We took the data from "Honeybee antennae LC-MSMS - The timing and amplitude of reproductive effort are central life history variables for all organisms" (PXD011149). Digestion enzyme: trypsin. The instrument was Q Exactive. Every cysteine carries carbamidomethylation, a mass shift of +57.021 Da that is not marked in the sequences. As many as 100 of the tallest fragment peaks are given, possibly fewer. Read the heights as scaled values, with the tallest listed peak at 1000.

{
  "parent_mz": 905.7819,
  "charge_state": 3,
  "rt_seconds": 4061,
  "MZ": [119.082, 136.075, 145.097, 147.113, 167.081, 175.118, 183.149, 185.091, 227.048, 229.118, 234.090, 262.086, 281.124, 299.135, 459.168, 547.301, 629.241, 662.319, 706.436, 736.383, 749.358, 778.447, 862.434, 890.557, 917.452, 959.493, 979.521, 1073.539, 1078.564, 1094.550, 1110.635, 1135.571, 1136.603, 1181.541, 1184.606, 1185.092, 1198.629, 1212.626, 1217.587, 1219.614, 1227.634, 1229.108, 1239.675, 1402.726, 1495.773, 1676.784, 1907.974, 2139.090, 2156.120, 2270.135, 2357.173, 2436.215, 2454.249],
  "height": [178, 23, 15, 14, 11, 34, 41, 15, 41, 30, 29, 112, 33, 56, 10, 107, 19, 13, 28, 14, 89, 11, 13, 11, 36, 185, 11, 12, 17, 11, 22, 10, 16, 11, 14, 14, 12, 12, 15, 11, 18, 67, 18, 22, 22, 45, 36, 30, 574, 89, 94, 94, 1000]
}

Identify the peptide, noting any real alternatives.
TCPSNPILRPAYQGSNPISDVWSR, 99%

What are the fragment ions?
{"immonium Y": 136.075, "int(PS-H2O)": 167.081, "y1": 175.118, "int(PS)": 185.091, "a2": 234.090, "b2": 262.086, "int(PSN-H2O)": 281.124, "int(PSN)": 299.135, "int(CPSN)": 459.168, "y4": 547.301, "y5": 662.319, "y6": 749.358, "y7": 862.434, "y8": 959.493, "y9": 1073.539, "y19²⁺": 1078.564, "y20²⁺": 1135.571, "b10": 1136.603, "y11": 1217.587, "y22²⁺": 1227.634, "y15": 1676.784, "y19-NH3": 2139.090, "y19": 2156.120, "y20": 2270.135, "y21": 2357.173, "b22-H2O": 2436.215, "y22": 2454.249}

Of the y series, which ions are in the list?
y1, y4, y5, y6, y7, y8, y9, y11, y15, y19, y20, y21 and y22.

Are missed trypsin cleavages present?
No site was missed.

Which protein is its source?
Probable hydroxyacid-oxoacid transhydrogenase, mitochondrial (LOC100577856, A0A7M7MPS4), residues 265 to 288.